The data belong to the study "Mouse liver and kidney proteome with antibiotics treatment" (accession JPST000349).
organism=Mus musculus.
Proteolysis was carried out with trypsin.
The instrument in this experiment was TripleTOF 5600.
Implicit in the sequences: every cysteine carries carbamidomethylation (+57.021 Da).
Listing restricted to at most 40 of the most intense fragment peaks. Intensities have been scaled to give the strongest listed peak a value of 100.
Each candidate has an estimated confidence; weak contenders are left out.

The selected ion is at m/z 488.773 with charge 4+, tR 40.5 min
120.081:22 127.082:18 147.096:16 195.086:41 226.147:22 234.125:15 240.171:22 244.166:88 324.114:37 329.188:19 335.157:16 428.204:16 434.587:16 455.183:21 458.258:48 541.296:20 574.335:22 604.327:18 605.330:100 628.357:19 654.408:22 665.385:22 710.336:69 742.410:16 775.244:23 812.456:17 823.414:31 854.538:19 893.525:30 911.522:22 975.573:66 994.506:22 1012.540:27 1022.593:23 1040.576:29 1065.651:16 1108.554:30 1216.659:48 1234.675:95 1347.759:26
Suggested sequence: GHEVTVLRPSASIFVDPK (very likely)
Modifications: none
Chemical formula: C88H142N24O26
Bond coverage: 7 of 17
Organism: Mus musculus
Residues the ladder does not order: G1-H2, E3-V6, R8-S12, V15-D16, P17-K18
Peak assignments:
120.08 Imm-F
195.09 b2
244.17 y2
458.26 y4
605.33 y5
665.39 y12++
1216.66 y11
1234.68 b12
1347.76 b13